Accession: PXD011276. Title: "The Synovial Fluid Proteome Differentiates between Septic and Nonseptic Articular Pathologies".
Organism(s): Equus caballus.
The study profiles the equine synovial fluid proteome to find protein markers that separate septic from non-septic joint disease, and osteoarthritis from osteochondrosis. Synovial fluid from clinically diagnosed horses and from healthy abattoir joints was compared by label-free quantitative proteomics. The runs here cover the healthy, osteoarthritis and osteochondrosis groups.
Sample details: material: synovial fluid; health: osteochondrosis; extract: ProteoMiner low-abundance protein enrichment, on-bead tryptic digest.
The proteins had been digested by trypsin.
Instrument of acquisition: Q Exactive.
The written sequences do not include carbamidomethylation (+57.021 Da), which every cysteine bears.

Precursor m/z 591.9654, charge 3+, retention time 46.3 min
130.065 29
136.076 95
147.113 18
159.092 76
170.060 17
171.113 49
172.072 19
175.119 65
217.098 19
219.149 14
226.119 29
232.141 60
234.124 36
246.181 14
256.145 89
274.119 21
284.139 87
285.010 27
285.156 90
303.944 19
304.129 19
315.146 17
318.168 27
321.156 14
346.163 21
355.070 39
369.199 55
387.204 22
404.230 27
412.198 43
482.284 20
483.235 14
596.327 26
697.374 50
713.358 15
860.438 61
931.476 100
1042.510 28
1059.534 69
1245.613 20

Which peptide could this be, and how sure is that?
LGNFPWQAYTNIHGR
Confidence: 99%

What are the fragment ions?
Y immonium (136.076), W immonium (159.092), b2 (171.113), internal GN (172.072), y1 (175.119), y2 (232.141), internal PW-CO (256.145), internal PW (284.139), b3 (285.156), internal WQ (315.146), y3 (369.199), internal PWQ (412.198), y4 (482.284), internal PWQA (483.235), y5 (596.327), y6 (697.374), y7 (860.438), y8 (931.476), y9-NH3 (1042.510), y9 (1059.534), y10 (1245.613)